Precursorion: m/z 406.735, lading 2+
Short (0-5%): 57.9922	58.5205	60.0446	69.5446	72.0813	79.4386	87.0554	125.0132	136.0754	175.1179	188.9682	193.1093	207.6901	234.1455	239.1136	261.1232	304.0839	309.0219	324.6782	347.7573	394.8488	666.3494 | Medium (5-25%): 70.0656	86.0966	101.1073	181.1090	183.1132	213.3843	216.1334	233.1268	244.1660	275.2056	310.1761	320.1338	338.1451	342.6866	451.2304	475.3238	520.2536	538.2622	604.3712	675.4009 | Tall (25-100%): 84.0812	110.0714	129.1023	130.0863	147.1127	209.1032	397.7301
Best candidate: HAELSKK 99%
Modified residues: none; Molecular formula: C35H61N11O11; Matched intensity: 83%; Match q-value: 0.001; Neutral mass: 811.455 Da; Specificity: one end was not made by the enzyme; Order not fixed by the main ion series: none
Annotated peaks: S immonium 60.0446, K-NH3 immonium 84.0812, L/I immonium 86.0966, K immonium 101.1073, H immonium 110.0714, y1-H2O 129.1023, y1-NH3 130.0863, y1 147.1127, a2 181.1090, b2 209.1032, internal SK 216.1334, y2 275.2056, b3-H2O 320.1338, b6-H2O 2+ 324.6782, b3 338.1451, prec-H2O 2+ 397.7301, b4 451.2304, y4 475.3238, b5-H2O 520.2536, b5 538.2622, y5 604.3712, b6 666.3494, y6 675.4009

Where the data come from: Origin (species): Maribacter sp. MAR_2009_72. Experimental condition: strain: MAR_2009_72 (DSM 29384); material: cells; medium: HaHa_100V with 0.3 g/L casamino acids; treatment: galactose; dose: 2 g/L; time: harvest at OD600 0.25. Digestion was done with trypsin. Spectra were recorded on Q Exactive HF using HCD fragmentation.